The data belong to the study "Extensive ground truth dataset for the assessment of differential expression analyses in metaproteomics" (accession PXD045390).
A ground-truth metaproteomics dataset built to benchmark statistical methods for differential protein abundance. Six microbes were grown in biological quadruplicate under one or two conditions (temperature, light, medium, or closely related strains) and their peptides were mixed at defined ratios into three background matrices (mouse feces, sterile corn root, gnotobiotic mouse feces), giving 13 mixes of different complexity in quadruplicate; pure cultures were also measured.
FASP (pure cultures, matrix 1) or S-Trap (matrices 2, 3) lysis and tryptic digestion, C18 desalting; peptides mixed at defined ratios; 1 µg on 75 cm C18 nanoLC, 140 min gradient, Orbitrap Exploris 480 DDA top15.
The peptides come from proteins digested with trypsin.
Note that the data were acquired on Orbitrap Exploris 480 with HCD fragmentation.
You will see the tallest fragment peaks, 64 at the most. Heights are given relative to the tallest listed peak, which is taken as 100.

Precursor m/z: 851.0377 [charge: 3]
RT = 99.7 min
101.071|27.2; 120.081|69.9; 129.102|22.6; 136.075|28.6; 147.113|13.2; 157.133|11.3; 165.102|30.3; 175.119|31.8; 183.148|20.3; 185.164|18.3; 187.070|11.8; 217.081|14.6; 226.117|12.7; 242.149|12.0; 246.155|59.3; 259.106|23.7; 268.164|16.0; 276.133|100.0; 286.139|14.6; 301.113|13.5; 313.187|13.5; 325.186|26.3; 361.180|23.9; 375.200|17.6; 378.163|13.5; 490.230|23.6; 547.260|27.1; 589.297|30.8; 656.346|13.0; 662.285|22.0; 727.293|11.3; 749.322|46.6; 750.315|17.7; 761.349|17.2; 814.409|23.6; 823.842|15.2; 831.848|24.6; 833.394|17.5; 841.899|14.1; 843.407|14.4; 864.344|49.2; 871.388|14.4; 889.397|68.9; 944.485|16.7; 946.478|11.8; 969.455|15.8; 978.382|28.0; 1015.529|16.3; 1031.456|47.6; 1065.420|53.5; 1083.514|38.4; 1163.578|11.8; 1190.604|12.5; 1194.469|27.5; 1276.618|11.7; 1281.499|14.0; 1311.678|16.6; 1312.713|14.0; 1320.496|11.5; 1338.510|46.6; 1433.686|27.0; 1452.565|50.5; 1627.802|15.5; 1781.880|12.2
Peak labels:
imm. Q: 101.071
imm. F: 120.081
y1: 175.119
int(DA): 187.070
int(SE): 217.081
int(QP): 226.117
y2: 246.155
b2-NH3: 259.106
b2: 276.133
int(GDQ): 301.113
int(PLN): 325.186
y3: 361.180
b3: 375.200
b4: 490.230
y4: 547.260
b5: 589.297
y5: 662.285
y6: 749.322
b7: 761.349
y15^2+: 831.848
y7: 864.344
b8-H2O: 871.388
b8: 889.397
y8: 978.382
y19^2+: 1031.456
y9: 1065.420
y10: 1194.469
y11: 1281.499
y12-H2O: 1320.496
y12: 1338.510
y13: 1452.565
Candidate: FQVDVGDQPLNGSESNDSDWDAR, 0.99
Mods: none
Molecular formula: C106H155N31O43
Theoretical neutral mass: 2550.0895 Da
Precursor mass error: +0.7 ppm
Matched intensity: 65%
Backbone bonds with an ion: 19 of 22
Residues the ladder does not order: F1-Q2, G6-D7, P9-L10